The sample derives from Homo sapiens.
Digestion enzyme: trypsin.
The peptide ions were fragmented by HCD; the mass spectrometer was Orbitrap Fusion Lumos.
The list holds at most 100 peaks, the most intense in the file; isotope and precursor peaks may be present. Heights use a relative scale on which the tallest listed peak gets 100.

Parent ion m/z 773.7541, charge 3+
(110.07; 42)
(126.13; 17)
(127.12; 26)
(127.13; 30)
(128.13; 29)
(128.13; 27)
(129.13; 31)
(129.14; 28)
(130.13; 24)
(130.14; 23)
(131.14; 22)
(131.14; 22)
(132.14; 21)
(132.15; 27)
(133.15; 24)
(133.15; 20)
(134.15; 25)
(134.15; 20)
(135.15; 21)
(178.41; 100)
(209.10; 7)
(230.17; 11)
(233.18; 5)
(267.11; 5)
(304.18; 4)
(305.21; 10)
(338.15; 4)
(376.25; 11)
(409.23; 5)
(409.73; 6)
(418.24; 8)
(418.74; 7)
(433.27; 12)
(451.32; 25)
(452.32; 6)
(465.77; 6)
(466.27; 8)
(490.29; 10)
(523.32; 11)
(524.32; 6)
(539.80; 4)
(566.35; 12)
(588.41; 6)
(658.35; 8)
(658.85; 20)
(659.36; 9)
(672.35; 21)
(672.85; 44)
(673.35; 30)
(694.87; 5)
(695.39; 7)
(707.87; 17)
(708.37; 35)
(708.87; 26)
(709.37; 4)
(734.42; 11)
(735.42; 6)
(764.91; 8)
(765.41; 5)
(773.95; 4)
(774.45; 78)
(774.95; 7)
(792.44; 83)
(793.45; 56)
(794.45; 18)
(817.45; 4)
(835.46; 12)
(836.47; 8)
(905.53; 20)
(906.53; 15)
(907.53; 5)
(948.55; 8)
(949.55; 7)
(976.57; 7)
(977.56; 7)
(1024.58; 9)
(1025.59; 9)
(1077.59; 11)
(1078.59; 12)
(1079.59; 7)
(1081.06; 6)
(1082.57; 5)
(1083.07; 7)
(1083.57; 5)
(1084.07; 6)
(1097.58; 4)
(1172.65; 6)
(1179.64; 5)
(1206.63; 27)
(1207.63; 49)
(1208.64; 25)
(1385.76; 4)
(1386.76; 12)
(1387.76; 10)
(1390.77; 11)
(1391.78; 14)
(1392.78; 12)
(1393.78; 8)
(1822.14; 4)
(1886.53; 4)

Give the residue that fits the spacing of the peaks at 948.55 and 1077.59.
The gap comes to 129.04. The residue that fits is glutamate (E), residue mass 129.04.

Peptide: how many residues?
Length: 15 residues.

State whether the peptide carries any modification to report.
Yes, this peptide carries a TMTpro tag on the N-terminus and a TMTpro tag on K15.

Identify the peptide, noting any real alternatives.
1) (tmtpro)-QGPFTLEEHALPEDK(tmtpro) - confident, 99%

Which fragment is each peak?
- y4+, 792.44
- y4+ iso1, 793.45
- Imm-H, 110.07
- tag reporter, 129.13
- tag reporter, 127.13
- tag reporter, 128.13
- tag reporter, 129.14
- tag reporter, 132.15
- b8+, 1206.63
- tag reporter, 128.13
- tag reporter, 127.12
- y1+, 451.32
- tag reporter, 134.15
- tag reporter, 130.13
- tag reporter, 133.15
- tag reporter, 130.14
- tag reporter, 131.14
- tag reporter, 131.14
- tag reporter, 132.14
- b9++, 672.35
- tag reporter, 135.15
- y5+, 905.53
- tag reporter, 134.15
- tag reporter, 133.15
- y4+ iso2, 794.45
- b10++, 707.87
- tag reporter, 126.13
- y5+ iso1, 906.53
- b5+, 835.46
- b1+, 433.27
- y2+, 566.35
- b7+ iso1, 1078.59
- b4+, 734.42
- b7+, 1077.59
- b2+, 490.29
- tag ion, 305.21
- b5+ iso1, 836.47
- b6+, 948.55
- y6+, 976.57
- y6+ iso1, 977.56
- y3+, 695.39
- b6+ iso1, 949.55
- b7+ iso2, 1079.59
- y1+ iso1, 452.32
- b4+ iso1, 735.42
- y5+ iso2, 907.53
- internal EHA, 338.15
- b5-H2O+, 817.45

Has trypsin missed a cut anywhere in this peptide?
The peptide contains none.

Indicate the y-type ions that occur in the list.
y1, y2, y3, y4, y5 and y6.